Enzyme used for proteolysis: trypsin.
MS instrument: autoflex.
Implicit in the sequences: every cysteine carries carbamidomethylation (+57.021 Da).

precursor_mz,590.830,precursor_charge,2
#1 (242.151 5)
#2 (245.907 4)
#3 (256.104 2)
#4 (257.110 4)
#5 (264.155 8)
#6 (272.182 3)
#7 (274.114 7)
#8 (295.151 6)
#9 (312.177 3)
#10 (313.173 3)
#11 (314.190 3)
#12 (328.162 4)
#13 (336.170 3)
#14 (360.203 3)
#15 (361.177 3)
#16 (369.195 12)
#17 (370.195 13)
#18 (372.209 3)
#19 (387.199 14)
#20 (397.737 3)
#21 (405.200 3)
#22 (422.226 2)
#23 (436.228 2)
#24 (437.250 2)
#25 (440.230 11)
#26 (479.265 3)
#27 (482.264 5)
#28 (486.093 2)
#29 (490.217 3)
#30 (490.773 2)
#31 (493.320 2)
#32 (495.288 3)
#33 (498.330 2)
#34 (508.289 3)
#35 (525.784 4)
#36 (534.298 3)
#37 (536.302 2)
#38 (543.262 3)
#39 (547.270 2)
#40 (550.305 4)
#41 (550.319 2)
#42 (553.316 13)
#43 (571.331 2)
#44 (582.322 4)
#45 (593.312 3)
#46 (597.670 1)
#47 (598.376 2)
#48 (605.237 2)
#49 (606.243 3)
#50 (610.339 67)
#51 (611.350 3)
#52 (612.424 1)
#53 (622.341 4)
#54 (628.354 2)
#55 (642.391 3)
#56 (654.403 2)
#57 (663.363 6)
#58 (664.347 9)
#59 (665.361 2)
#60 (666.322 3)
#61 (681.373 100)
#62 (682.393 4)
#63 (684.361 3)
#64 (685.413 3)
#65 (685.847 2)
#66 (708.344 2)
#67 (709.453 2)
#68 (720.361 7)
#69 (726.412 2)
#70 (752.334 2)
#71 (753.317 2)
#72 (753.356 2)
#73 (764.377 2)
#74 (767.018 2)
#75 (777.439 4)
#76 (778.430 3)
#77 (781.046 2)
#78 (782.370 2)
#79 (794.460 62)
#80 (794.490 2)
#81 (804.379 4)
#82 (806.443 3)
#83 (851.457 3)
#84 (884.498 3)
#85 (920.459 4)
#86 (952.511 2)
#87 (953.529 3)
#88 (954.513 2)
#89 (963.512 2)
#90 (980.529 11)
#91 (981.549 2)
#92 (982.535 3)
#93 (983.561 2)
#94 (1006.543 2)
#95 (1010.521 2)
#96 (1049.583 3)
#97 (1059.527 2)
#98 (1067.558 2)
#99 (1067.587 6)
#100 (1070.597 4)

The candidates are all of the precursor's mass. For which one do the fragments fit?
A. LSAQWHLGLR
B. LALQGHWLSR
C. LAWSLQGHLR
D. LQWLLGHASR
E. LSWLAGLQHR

Result: E, LSWLAGLQHR. Count the b and y ions that match: 5 for A, 4 for B, 5 for C, 5 for D and 15 for E.

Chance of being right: 0.99
Labelled peaks: 242.151 -> LQ internal; 295.151 -> y2-NH3; 312.177 -> y2; 369.195 -> b3-H2O; 387.199 -> b3; 397.737 -> y7++; 422.226 -> y3-H2O; 436.228 -> GLQH internal; 440.230 -> y3; 482.264 -> y8-NH3++; 490.773 -> y8++; 525.784 -> y9-NH3++; 534.298 -> y9++; 536.302 -> y4-NH3; 553.316 -> y4; 571.331 -> b5; 582.322 -> precursor-NH3++; 593.312 -> y5-NH3; 610.339 -> y5; 628.354 -> b6; 664.347 -> y6-NH3; 681.373 -> y6; 777.439 -> y7-NH3; 794.460 -> y7; 963.512 -> y8-NH3; 980.529 -> y8; 1006.543 -> b9; 1049.583 -> y9-H2O; 1067.587 -> y9